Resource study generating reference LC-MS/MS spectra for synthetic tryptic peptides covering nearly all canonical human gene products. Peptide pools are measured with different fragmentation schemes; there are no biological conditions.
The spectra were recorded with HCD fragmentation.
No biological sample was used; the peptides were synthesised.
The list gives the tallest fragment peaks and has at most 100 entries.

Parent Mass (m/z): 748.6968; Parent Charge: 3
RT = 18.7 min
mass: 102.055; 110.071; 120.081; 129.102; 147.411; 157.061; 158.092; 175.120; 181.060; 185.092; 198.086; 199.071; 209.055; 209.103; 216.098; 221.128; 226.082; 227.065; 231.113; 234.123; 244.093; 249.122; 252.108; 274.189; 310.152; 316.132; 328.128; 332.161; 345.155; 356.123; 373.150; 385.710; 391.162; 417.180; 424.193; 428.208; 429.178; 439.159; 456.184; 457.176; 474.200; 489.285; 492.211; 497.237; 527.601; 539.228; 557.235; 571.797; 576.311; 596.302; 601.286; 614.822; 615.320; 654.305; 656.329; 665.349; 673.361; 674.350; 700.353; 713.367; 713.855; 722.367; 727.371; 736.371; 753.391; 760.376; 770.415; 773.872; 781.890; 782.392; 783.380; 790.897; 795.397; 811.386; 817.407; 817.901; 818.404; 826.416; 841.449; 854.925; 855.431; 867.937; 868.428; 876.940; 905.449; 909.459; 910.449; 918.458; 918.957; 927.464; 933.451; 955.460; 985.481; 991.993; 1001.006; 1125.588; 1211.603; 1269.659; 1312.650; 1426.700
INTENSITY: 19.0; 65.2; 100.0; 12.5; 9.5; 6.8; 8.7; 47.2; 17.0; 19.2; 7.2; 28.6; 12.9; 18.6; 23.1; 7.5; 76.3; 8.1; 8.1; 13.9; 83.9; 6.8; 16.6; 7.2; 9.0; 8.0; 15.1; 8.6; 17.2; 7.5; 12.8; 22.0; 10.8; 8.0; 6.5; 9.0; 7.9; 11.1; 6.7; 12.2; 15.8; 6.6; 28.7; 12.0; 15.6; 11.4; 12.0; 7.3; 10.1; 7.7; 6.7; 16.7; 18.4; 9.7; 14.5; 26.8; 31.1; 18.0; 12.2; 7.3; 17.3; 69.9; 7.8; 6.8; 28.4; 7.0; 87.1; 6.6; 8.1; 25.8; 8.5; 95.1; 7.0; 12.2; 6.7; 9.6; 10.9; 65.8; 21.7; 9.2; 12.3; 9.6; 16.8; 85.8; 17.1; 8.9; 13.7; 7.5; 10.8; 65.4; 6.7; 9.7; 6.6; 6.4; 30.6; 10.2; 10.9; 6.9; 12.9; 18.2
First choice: ENFTTAHNTSGRSAPPSTNVR 0.99
Mods: none; Precursor mass error: +0.3 ppm; Explained intensity: 76%; Bond coverage: 15 of 20; Measured neutral mass: 2243.069 Da; Residues the ladder does not order: E1-N2, S10-S13, T18-N19
Fragment matches:
102.055  a1+
110.071  imm H
120.081  imm F
158.092  y1-NH3+
175.120  y1+
185.092  internal PS
209.103  internal AH
216.098  a2+
221.128  internal FT-CO
226.082  b2-H2O+
227.065  b2-NH3+
231.113  internal FT-H2O
244.093  b2+
249.122  internal FT
252.108  internal HN
274.189  y2+
310.152  internal TAH
373.150  b3-H2O+
385.710  y7++
391.162  b3+
424.193  internal TAHN
474.200  b4-H2O+
489.285  y4+
492.211  b4+
497.237  internal PPSTN
576.311  y5+
596.302  internal PPSTNV
614.822  y12++
615.320  y12++ M+1
656.329  y6-NH3+
665.349  y13++
673.361  y6+
713.367  y14-H2O++
713.855  y14-NH3++
722.367  y14++
753.391  y7-NH3+
770.415  y7+
781.890  y15-H2O++
782.392  y15-NH3++
790.897  y15++
817.407  y16-H2O++
817.901  y16-NH3++
818.404  y16-NH3++ M+1
826.416  y16++
841.449  y8+
867.937  y17-H2O++
868.428  y17-NH3++
876.940  y17++
918.458  y18-H2O++
918.957  y18-NH3++
927.464  y18++
991.993  y19-H2O++
1001.006  y19++
1211.603  y12-NH3+
1312.650  y13-NH3+
1426.700  y14-NH3+